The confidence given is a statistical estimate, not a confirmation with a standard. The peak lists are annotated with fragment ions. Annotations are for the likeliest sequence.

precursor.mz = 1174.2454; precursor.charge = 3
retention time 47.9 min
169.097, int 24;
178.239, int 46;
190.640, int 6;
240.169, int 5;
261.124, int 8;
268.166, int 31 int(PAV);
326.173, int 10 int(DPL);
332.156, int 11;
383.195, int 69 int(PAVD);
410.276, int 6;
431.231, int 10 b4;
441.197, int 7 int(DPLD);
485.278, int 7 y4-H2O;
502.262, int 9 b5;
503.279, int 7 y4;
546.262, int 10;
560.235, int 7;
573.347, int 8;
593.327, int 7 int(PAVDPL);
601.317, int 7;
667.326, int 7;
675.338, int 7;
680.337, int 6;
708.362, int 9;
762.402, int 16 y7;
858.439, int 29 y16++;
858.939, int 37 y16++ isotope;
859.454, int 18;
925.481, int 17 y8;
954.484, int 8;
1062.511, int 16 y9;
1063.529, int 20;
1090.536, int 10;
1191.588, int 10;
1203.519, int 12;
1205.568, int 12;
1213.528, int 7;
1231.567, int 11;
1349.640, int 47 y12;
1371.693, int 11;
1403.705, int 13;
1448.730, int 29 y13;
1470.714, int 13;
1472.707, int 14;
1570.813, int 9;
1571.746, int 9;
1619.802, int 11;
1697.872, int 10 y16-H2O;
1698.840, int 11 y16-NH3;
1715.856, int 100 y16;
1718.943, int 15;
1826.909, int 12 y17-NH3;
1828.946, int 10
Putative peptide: GIYPAVDPLDSTSTM[Oxidation]LQPGIVGTEHYSTAQEVK
Confidence in the match: very likely
PTMs: oxidation on M15; Order not shown by the fragments: G1-P4, V6-Q17, P18-I20, G22-E24, S27-A29, Q30-K33

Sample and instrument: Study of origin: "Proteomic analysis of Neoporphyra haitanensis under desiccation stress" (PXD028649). Sample species: Pyropia haitanensis. Freeze-dried thalli lysed in SDT buffer, acetone-precipitated, trypsin-digested, desalted; peptides fractionated and analysed by nano-LC (Easy-nLC 1200, PepMap C18) MS/MS on an Orbitrap Fusion Lumos; label-free quantification. Sample conditions: material: thalli; treatment: hydrated (control). Protein cleavage by trypsin. How were the spectra acquired? On Orbitrap Fusion Lumos, using HCD.